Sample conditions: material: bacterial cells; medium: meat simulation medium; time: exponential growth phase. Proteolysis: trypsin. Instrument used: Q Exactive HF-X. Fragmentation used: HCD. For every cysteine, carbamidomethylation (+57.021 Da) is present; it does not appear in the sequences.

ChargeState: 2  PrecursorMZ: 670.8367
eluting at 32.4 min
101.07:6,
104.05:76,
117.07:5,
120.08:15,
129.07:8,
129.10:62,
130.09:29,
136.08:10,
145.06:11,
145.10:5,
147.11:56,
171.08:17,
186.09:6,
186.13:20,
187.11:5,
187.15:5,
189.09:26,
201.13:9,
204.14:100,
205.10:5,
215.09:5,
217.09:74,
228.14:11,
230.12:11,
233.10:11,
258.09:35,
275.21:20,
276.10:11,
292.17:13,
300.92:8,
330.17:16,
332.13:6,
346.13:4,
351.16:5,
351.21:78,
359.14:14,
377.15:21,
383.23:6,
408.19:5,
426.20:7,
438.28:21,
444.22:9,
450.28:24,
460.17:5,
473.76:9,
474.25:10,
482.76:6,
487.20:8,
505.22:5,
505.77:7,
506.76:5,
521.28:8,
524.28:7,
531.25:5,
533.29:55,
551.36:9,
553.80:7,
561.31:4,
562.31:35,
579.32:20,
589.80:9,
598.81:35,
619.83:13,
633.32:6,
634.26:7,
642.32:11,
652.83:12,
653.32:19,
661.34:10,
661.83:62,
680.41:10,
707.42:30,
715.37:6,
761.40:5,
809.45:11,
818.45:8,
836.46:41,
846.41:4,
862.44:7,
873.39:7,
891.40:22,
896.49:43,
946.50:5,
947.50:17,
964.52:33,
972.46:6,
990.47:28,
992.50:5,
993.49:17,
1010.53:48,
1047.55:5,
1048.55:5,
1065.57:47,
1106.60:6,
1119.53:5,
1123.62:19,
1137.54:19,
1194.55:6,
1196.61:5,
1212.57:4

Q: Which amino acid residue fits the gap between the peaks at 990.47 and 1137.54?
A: Measured gap 147.07 versus residue mass 147.07: a match to phenylalanine (F).

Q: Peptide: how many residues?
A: It has 12 residues.

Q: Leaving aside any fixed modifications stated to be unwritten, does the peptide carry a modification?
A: None to report.

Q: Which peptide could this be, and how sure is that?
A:
* GSMTQEKEVFGK	99%

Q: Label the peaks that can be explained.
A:
- 101.07: Imm-Q
- 104.05: Imm-M
- 117.07: a2
- 120.08: Imm-F
- 129.10: y1-H2O
- 130.09: y1-NH3
- 145.06: b2
- 147.11: y1
- 186.13: y2-H2O
- 187.11: y2-NH3
- 204.14: y2
- 205.10: int. MT-CO
- 215.09: int. MT-H2O
- 230.12: int. TQ
- 233.10: int. MT
- 258.09: b3-H2O
- 276.10: b3
- 351.21: y3
- 359.14: b4-H2O
- 377.15: b4
- 450.28: y4
- 473.76: y8-H2O++
- 474.25: y8-NH3++
- 482.76: y8++
- 487.20: b5-H2O
- 505.22: b5
- 524.28: y9-H2O++
- 533.29: y9++
- 561.31: y5-H2O
- 579.32: y5
- 589.80: y10-H2O++
- 598.81: y10++
- 633.32: y11-H2O++
- 634.26: b6
- 642.32: y11++
- 661.83: precursor-H2O++
- 707.42: y6
- 818.45: y7-H2O
- 836.46: y7
- 873.39: b8-H2O
- 891.40: b8
- 947.50: y8-NH3
- 964.52: y8
- 972.46: b9-H2O
- 990.47: b9
- 1048.55: y9-NH3
- 1065.57: y9
- 1119.53: b10-H2O
- 1137.54: b10
- 1196.61: y10
Likely interfering peptide: TDLNSEEIYKK (2+), giving b2 217.09, y2 275.21, b3 330.17, y3 438.28, b4 444.22, b5 531.25, y4 551.36, y5 680.41, y6 809.45, y7 896.49, y8 1010.53, y9 1123.62